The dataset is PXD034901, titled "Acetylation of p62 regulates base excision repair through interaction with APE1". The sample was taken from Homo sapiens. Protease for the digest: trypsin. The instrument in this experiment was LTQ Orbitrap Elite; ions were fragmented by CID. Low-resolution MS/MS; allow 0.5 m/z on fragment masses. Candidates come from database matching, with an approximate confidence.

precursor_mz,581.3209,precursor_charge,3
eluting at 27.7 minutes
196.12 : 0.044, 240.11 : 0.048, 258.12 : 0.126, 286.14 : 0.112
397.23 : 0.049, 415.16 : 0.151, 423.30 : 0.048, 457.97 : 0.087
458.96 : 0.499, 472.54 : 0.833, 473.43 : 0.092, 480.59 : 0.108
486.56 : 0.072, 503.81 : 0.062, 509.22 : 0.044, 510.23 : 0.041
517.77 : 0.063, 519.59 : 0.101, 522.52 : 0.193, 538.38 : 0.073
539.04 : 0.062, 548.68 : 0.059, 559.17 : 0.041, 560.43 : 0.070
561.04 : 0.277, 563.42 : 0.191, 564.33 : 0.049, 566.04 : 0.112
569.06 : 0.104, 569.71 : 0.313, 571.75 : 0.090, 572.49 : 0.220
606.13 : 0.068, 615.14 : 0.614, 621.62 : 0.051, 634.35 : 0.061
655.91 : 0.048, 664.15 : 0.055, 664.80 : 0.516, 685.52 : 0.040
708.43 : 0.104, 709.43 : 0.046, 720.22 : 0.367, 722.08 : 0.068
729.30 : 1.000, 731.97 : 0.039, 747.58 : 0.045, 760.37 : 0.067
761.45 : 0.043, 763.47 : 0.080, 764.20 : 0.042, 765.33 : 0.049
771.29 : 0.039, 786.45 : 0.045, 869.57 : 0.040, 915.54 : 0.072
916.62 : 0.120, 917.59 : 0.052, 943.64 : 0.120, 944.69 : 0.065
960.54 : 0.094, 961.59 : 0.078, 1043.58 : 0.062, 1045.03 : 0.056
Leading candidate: (+27.99)-TGVEVGKPTHFTVLTK (confidence 60%); alternatively T(+27.99)GVEVGKPTHFTVLTK (confidence 15%)
These differ only in where the modification sits.
Measured neutral mass: 1740.941 Da
Explained peaks (best match): a(3) = 258.12, b(3) = 286.14, b(4)-H2O = 397.23, b(4) = 415.16, y(7)^2 = 423.30, b(10)^2 = 517.77, y(14)^3 = 519.59, y(9)^2 = 522.52, y(11)^2 = 615.14, y(12)^2 = 664.80, y(6) = 708.43, y(6) isotope = 709.43, y(13)^2 = 729.30, y(9) = 1043.58